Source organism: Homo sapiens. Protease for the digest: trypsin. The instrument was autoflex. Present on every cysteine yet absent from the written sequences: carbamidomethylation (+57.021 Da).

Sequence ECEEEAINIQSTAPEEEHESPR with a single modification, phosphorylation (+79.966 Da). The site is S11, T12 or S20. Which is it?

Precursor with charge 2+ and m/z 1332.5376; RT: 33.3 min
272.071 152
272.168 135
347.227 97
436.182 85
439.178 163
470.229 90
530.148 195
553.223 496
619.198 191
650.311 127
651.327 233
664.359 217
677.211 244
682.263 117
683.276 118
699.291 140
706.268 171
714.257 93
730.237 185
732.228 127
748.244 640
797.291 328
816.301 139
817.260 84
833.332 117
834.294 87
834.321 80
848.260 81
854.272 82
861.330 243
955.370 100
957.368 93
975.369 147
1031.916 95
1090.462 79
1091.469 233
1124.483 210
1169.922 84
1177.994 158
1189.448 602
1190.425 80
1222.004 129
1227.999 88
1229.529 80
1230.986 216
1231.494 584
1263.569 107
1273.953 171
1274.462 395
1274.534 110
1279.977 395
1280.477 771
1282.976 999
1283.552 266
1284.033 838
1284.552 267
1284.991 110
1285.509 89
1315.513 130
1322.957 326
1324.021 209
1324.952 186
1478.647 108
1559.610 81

Checked against y3 at 439.178, y6 at 834.321 and y9 at 1189.448: S20 fits, no fit for T12. S20, not S11, is consistent with y3 at 439.178, y6 at 834.321 and y9 at 1189.448. S20 is the site: ECEEEAINIQSTAPEEEHES[Phospho]PR.

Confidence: 99%
Ion assignments:
y2 272.168
y3 439.178
y6 834.321
y9 1189.448
b5 677.211
b6 748.244
b7 861.330
b8 975.369
y4-H3PO4 470.229
y6-H2O 816.301
y9-H3PO4 1091.469
y11-H3PO4 1263.569
y13-H3PO4 1478.647
y13-NH3 1559.610
b2-H2O 272.071
b4-H2O 530.148
b6-H2O 730.237
b8-H2O 957.368
a7 833.332
precursor-H3PO4(2+) 1283.552
precursor-NH3(2+) 1324.021